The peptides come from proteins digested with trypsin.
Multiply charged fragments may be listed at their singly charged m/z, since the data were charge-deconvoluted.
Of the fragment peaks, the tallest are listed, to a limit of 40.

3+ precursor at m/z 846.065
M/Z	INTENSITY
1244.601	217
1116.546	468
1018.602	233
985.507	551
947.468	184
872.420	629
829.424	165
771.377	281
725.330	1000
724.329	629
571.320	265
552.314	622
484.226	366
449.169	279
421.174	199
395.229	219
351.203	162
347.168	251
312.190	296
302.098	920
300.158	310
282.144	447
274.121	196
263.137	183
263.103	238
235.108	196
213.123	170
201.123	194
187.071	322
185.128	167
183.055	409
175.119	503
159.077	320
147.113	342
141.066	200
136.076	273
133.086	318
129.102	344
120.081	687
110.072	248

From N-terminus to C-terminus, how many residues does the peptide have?
Peptide length = 23 residues.

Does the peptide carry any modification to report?
Yes, modified as follows: deamidation on N1.

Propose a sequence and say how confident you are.
N(+0.98)ADFIAAMLSEQQMLTSSIHGDR - almost certain

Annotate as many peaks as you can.
302.098 is b3, 120.081 is immonium F, 872.420 is y8, 985.507 is y9, 175.119 is y1, 1116.546 is y10, 484.226 is y4, 187.071 is b2, 159.077 is a2, 771.377 is y7, 449.169 is b4, 347.168 is y3, 110.072 is immonium H, 263.103 is int DF, 1244.601 is y11, 421.174 is a4, 235.108 is int DF-CO, 274.121 is int AAM, 201.123 is int LS, 185.128 is int IA

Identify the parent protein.
RNA helicase (LOC118265968, A0A9R0DPA6, Spodoptera frugiperda), residues 443 to 465; number of other genes with the same peptide: 2.

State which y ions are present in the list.
y1, y3, y4, y7, y8, y9, y10 and y11.

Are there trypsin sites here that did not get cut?
No, none.

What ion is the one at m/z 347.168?
Ion y3 is the peak at m/z 347.168: the last 3 residues (GDR), charge 1+.